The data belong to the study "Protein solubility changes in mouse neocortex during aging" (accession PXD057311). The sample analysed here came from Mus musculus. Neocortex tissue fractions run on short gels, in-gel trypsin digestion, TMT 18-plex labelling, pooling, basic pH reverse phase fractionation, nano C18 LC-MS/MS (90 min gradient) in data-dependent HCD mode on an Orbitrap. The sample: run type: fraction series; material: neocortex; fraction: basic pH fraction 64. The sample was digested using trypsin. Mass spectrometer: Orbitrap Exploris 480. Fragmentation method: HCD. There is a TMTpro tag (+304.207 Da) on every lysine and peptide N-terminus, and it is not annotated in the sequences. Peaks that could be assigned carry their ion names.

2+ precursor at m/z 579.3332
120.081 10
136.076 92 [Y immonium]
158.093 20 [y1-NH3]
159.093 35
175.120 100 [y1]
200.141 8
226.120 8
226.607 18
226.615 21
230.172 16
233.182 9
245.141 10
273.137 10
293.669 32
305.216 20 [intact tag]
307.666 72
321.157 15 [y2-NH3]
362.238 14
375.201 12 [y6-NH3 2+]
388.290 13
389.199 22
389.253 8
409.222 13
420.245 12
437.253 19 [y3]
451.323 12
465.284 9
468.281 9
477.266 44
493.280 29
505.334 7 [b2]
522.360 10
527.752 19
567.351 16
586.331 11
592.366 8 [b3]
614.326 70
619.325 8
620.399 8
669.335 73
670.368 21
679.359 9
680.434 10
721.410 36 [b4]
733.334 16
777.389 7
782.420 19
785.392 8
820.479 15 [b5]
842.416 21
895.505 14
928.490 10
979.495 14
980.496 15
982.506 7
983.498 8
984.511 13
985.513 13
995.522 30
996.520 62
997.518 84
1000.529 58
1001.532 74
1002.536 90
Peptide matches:
1. SLSEVYR, probability 0.98
Modifications: only the fixed ones | Molecular formula: C45[13C]7H85N11[15N]2O16 | Monoisotopic mass: 1156.6413 Da | Cleavages seen: 5 of 6 | Precursor neutral mass: 1156.652 Da | Order not shown by the fragments: S1-L2